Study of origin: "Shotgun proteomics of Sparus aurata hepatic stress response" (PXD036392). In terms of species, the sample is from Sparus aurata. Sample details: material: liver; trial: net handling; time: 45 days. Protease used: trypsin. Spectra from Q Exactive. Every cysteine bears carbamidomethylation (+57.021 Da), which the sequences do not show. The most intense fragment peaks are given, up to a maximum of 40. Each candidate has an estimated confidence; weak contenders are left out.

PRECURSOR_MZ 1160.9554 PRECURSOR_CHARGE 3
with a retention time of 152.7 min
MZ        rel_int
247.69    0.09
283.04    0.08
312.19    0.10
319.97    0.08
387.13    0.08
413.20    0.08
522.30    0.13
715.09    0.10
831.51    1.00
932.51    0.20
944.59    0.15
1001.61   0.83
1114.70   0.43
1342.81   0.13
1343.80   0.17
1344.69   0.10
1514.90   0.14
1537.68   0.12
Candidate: EGKYDLLLSDPIYSGSDLTADILGLPLVFSLR (strong)
Mods: none | Elemental formula: C160H254N36O50 | Calculated monoisotopic mass: 3479.8440 Da | Precursor mass error: +0.1 ppm | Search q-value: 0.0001 | Protein match: UDP-glucuronosyltransferase (LOC115582280, A0A671U416) | Protein positions: 143-174 | Species: Sparus aurata | Observed mass: 3479.844 Da
Fragment annotation:
522.30 → y4
831.51 → y7
944.59 → y8
1001.61 → y9
1114.70 → y10
1342.81 → y12
1514.90 → y14
932.51 → b8
1344.69 → b12
413.20 → LSDP internal
1343.80 → y12+i